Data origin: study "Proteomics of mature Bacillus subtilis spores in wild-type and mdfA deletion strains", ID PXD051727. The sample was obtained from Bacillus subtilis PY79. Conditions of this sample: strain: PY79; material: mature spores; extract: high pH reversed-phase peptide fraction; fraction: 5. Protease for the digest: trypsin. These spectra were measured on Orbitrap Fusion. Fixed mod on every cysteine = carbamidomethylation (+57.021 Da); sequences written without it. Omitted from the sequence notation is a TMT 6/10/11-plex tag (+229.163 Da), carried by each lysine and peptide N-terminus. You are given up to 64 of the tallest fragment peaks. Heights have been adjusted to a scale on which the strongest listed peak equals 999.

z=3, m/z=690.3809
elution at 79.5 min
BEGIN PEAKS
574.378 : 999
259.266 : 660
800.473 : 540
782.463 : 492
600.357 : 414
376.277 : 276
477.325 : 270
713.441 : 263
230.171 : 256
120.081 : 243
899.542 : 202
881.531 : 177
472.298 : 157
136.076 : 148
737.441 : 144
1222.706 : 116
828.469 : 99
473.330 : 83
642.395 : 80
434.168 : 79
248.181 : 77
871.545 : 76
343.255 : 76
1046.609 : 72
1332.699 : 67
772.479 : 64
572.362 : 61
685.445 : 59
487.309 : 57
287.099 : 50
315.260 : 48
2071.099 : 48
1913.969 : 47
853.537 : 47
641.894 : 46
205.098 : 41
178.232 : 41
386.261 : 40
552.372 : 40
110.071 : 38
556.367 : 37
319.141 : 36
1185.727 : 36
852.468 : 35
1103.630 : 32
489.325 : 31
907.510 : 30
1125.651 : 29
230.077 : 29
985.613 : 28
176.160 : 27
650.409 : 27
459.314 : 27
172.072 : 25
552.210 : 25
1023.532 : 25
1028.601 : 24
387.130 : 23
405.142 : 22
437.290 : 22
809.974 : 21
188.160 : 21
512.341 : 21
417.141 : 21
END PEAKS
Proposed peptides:
#1 LEQLSVFGNDYPTK, probability 99%
Modifications: only the fixed ones
Calculated monoisotopic mass: 2068.1247 Da
Mass error: -1.8 ppm
Explained intensity: 74%
Bond coverage: 13 of 13
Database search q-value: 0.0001
From protein: UDP-glucose 4-epimerase (galE, P55180)
Ions assigned:
BEGIN PEAKS
574.378 : 999 (y3+)
259.266 : 660 (none)
800.473 : 540 (b5+)
782.463 : 492 (b5-H2O+)
600.357 : 414 (b3+)
376.277 : 276 (y1+)
477.325 : 270 (y2+)
713.441 : 263 (b4+)
230.171 : 256 (cleaved tag)
120.081 : 243 (immonium F)
899.542 : 202 (b6+)
881.531 : 177 (b6-H2O+)
472.298 : 157 (b2+)
136.076 : 148 (immonium Y)
737.441 : 144 (y4+)
1222.706 : 116 (none)
828.469 : 99 (none)
473.330 : 83 (none)
642.395 : 80 (none)
434.168 : 79 (FGND internal)
248.181 : 77 (none)
871.545 : 76 (a6+)
343.255 : 76 (b1+)
1046.609 : 72 (b7+)
1332.699 : 67 (b10+)
772.479 : 64 (a5+)
572.362 : 61 (a3+)
685.445 : 59 (a4+)
487.309 : 57 (none)
287.099 : 50 (GND internal)
315.260 : 48 (a1+)
2071.099 : 48 (none)
1913.969 : 47 (none)
853.537 : 47 (none)
641.894 : 46 (none)
205.098 : 41 (FG internal)
178.232 : 41 (none)
386.261 : 40 (none)
552.372 : 40 (none)
110.071 : 38 (none)
556.367 : 37 (y3-H2O+)
319.141 : 36 (FGN internal)
1185.727 : 36 (none)
852.468 : 35 (y5+)
1103.630 : 32 (b8+)
489.325 : 31 (none)
907.510 : 30 (none)
1125.651 : 29 (none)
230.077 : 29 (ND internal)
985.613 : 28 (none)
176.160 : 27 (none)
650.409 : 27 (none)
459.314 : 27 (y2-H2O+)
172.072 : 25 (GN internal)
552.210 : 25 (none)
1023.532 : 25 (y7+)
1028.601 : 24 (b7-H2O+)
387.130 : 23 (none)
405.142 : 22 (none)
437.290 : 22 (none)
809.974 : 21 (none)
188.160 : 21 (none)
512.341 : 21 (none)
417.141 : 21 (none)
END PEAKS